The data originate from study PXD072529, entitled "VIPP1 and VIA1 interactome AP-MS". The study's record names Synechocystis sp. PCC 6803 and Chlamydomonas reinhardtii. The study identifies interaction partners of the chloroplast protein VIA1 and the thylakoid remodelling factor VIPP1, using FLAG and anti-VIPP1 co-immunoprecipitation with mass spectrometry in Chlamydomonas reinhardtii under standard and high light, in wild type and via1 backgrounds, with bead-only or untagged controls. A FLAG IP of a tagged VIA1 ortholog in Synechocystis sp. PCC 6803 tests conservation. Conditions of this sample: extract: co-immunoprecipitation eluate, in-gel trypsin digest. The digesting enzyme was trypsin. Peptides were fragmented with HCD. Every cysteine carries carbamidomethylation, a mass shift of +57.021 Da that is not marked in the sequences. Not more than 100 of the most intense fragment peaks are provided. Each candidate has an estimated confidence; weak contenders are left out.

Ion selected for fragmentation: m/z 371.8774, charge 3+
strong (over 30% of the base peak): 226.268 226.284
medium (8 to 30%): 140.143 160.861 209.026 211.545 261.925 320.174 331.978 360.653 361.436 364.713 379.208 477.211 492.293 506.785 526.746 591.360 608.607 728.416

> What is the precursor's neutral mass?
Mass (neutral) 1112.610 Da, computed as (m/z − 1.00728) × 3.

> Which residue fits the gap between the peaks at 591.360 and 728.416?
Here the gap is 137.056, a match for histidine (H) with its residue mass of 137.059.

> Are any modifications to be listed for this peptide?
Negative.

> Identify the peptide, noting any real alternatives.
TGNLHVLFGR
Est. probability: 0.99

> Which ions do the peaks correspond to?
* 364.713 = y6^2
* 379.208 = y3
* 492.293 = y4
* 506.785 = y9^2
* 591.360 = y5
* 728.416 = y6